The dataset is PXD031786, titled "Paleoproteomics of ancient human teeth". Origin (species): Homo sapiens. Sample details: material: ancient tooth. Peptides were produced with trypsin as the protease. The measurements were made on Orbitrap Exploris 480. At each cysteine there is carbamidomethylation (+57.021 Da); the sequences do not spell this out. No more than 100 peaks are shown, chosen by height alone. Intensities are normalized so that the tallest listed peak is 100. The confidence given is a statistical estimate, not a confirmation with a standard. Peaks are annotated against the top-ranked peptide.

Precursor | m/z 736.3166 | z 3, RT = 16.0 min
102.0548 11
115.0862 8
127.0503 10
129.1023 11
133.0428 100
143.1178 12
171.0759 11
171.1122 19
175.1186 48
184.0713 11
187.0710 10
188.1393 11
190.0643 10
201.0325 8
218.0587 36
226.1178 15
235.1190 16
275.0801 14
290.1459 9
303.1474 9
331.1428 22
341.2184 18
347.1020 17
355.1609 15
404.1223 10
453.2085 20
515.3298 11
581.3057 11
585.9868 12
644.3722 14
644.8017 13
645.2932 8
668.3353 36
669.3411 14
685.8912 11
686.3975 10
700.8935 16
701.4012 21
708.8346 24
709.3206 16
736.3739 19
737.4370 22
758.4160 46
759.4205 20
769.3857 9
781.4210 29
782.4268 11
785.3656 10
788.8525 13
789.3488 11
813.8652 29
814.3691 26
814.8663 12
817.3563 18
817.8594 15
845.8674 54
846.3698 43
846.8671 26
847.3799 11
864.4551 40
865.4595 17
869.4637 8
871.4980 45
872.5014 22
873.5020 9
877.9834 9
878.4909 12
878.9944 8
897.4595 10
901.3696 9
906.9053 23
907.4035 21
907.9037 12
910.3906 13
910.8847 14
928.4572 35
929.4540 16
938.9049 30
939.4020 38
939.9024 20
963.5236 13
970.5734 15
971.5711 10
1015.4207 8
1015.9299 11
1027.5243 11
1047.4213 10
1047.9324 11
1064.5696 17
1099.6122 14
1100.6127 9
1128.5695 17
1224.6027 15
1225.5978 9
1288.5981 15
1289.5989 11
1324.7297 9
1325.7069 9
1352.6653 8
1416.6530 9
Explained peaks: 175.1186 -> y1 +R | 290.1459 -> y2 +D | 453.2085 -> y3 +Y | 581.3057 -> y4 +K | 668.3353 -> y5 +S | 781.4210 -> y6 +L | 928.4572 -> y7 +M[Oxidation] | 1027.5243 -> y8 +V | 1128.5695 -> y9 +T | 1288.5981 -> y10 +C | 644.8017 -> y10++ | 1416.6530 -> y12 +GA | 708.8346 -> y12++ | 788.8525 -> y13++ +C | 817.3563 -> y14++ +G | 845.8674 -> y15++ +G | 910.3906 -> y16++ +E | 938.9049 -> y17++ +G | 1047.4213 -> y19++ +GC | 171.1122 -> b2 +LG | 331.1428 -> b3 +C | 864.4551 -> y7-CH4SO | 963.5236 -> y8-CH4SO | 1064.5696 -> y9-CH4SO | 1224.6027 -> y10-CH4SO | 1352.6653 -> y12-CH4SO | 813.8652 -> y15-CH4SO++ | 906.9053 -> y17-CH4SO++ | 143.1178 -> a2 | 303.1474 -> a3 | 275.0801 -> internal GCG | 347.1020 -> internal CGE | 404.1223 -> internal GCGE | 102.0548 -> imm E | 133.0428 -> imm C(cam) | 669.3411 -> y5 isotope | 782.4268 -> y6 isotope | 789.3488 -> y13++ isotope | 814.3691 -> y15-CH4SO++ isotope | 814.8663 -> y15-CH4SO++ 2nd isotope | 817.8594 -> y14++ isotope | 846.3698 -> y15++ isotope | 846.8671 -> y15++ 2nd isotope | 865.4595 -> y7-CH4SO isotope | 907.4035 -> y17-CH4SO++ isotope | 907.9037 -> y17-CH4SO++ 2nd isotope | 910.8847 -> y16++ isotope | 929.4540 -> y7 isotope | 939.4020 -> y17++ isotope | 939.9024 -> y17++ 2nd isotope | 1225.5978 -> y10-CH4SO isotope | 1289.5989 -> y10 isotope
Peptide: LGCGEGGCGACTVM[Oxidation]LSKYDR
Probability correct: 99%
Modified residues: oxidation on M14
Formula: C87H143N27O32S4
Calculated monoisotopic mass: 2205.9275 Da
Mass error: +0.2 ppm
Intensity explained: 62%
Bonds covered: 18 of 19
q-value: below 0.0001
Source protein: Xanthine dehydrogenase/oxidase (XDH, P47989)
Location: 41-60
Protein's organism: Homo sapiens
Residues the ladder does not order: G9-A10